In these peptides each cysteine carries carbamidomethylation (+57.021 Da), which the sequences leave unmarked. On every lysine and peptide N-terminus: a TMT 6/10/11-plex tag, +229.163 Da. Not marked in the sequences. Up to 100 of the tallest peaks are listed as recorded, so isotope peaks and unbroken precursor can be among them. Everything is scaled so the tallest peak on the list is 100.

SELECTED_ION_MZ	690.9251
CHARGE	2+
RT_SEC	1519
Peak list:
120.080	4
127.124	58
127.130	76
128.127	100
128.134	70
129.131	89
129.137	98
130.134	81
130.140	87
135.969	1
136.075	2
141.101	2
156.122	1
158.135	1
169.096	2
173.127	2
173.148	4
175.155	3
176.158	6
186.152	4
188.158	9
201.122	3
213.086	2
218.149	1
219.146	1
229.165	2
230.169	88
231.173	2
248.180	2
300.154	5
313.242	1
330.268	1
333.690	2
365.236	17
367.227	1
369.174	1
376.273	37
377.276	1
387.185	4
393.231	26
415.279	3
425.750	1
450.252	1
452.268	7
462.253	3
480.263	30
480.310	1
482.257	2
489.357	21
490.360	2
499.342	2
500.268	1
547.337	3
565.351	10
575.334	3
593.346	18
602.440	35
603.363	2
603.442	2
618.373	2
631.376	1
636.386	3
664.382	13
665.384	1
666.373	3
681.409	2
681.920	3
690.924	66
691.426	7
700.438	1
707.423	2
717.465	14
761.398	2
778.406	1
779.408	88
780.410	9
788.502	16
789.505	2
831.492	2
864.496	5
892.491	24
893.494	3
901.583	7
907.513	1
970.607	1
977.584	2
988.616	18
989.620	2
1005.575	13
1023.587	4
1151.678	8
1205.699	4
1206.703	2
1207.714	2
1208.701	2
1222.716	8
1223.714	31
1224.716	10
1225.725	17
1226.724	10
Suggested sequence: YSLADLLK - almost certain, 99%
Mods: only the fixed ones
Calculated mass: 1379.8430 Da
Precursor error: -5.3 ppm
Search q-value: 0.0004
Fragment matches: 127.124: reporter ion, 127.130: reporter ion, 128.127: reporter ion, 128.134: reporter ion, 129.131: reporter ion, 129.137: reporter ion, 130.134: reporter ion, 130.140: reporter ion, 136.075: imm(Y), 173.127: int. SL-CO, 201.122: int. SL, 230.169: cleaved tag, 231.173: cleaved tag isotope, 300.154: int. LAD, 365.236: a1, 376.273: y1, 377.276: y1 isotope, 387.185: int. SLAD, 393.231: b1, 452.268: a2, 462.253: b2-H2O, 480.263: b2, 489.357: y2, 490.360: y2 isotope, 565.351: a3, 575.334: b3-H2O, 593.346: b3, 602.440: y3, 603.442: y3 isotope, 636.386: a4, 664.382: b4, 665.384: b4 isotope, 681.920: parent-H2O^2+, 690.924: parent^2+, 691.426: parent^2+ isotope, 700.438: y4-NH3, 717.465: y4, 761.398: b5-H2O, 779.408: b5, 780.410: b5 isotope, 788.502: y5, 789.505: y5 isotope, 864.496: a6, 892.491: b6, 893.494: b6 isotope, 901.583: y6, 970.607: y7-H2O, 977.584: a7, 988.616: y7, 989.620: y7 isotope, 1005.575: b7

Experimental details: They suggest casein labelled with tandem mass tags (TMT) and measured in four runs, possibly as a method or standard test. Proteins were proteolysed with trypsin. Fragmented by HCD.